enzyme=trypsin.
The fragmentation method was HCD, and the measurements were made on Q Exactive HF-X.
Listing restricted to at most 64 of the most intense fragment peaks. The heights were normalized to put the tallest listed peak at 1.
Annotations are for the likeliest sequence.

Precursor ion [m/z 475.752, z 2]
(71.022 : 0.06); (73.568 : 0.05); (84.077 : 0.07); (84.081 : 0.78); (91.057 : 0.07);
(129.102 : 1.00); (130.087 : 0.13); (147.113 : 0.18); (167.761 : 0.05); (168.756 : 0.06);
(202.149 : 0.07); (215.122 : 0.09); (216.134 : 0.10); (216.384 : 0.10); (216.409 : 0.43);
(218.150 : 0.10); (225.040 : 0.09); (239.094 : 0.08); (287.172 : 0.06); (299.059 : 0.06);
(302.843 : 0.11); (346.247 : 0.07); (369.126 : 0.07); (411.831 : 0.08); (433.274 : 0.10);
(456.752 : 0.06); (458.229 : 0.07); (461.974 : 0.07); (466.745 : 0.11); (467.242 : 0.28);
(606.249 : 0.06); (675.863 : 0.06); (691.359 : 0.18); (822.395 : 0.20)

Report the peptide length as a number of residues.
The peptide has 8 residues.

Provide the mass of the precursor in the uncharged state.
Result 949.489 Da; calc: (m/z − 1.00728) × 2.

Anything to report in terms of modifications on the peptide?
No modifications to list.

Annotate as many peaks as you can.
y1-18 (129.102) | imm(K-17) (84.081) | precursor-17^2+ (467.242) | y7 (822.395) | y6 (691.359) | y1 (147.113) | y1-17 (130.087) | precursor-18^2+ (466.745) | y2 (218.150) | y4 (433.274) | y3 (346.247) | int SKA (287.172)

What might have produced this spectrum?
#1 KMEESKAK (0.99)

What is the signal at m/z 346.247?
Peak m/z 346.247 -> y3: the last 3 residues (KAK), charge 1+.

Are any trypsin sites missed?
2, namely after K1 and K6.